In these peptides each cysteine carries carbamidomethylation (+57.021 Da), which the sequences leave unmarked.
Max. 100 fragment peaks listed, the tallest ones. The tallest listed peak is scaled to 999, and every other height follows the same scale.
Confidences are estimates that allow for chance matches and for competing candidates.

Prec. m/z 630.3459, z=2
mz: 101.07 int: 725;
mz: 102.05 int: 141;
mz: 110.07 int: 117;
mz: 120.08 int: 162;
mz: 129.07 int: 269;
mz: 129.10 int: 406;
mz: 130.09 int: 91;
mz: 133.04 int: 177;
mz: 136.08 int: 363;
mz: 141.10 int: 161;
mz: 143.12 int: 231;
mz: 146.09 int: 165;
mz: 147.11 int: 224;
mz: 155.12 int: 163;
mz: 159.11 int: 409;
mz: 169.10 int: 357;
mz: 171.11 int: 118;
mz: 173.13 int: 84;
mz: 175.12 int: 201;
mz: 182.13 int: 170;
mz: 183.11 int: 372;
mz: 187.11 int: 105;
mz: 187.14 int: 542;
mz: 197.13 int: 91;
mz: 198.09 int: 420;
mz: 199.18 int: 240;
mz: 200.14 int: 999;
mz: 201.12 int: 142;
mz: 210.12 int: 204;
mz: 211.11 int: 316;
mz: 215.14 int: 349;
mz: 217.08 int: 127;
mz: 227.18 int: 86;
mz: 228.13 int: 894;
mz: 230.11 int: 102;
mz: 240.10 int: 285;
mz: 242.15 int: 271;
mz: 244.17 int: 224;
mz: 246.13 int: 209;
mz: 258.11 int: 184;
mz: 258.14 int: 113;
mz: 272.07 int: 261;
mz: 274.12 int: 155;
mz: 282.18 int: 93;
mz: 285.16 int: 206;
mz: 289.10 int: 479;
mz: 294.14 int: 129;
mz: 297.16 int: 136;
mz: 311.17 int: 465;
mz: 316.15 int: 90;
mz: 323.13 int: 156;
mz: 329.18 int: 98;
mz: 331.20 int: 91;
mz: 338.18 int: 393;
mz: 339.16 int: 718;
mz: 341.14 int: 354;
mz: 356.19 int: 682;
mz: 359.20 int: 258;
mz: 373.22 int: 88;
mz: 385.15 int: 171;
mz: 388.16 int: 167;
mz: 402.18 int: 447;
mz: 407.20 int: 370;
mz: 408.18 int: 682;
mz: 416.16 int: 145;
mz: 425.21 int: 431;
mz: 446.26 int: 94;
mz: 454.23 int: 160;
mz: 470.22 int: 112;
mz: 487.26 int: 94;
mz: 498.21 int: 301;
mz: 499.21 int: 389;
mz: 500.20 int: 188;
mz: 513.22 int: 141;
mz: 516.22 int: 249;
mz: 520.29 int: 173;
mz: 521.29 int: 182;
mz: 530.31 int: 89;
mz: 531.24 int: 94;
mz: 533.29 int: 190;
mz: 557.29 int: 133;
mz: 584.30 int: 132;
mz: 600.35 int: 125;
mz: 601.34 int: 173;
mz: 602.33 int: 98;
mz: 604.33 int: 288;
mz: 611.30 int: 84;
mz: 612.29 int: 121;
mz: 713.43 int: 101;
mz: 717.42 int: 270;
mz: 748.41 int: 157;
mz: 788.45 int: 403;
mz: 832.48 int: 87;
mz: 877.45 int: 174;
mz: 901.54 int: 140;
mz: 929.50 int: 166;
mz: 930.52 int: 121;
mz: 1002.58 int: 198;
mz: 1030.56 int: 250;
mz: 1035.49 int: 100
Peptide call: EQTLALASGLEK
Assignment confidence: 0.90
Error: +0.3 ppm
Share of listed intensity explained: 18%
Bond coverage: 8 of 11
Peak labels:
ion	m/z
y1	147.11
y4	446.26
y5	533.29
y6	604.33
y7	717.42
y8	788.45
y9	901.54
y10	1002.58
b2	258.11
y1-H2O	129.10
y1-NH3	130.09
y2-H2O	258.14
b2-H2O	240.10
b3-H2O	341.14
b4-H2O	454.23
a1	102.05
a2	230.11
immonium Q	101.07

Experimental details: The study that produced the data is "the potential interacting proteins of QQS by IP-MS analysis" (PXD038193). The sample originates from Arabidopsis thaliana. Conditions of this sample: material: anthers; time: flower stage 12-15; genotype: wild type; extract: anti-FLAG immunoprecipitation. Digestion was done with trypsin. Run on LTQ, fragmented with HCD.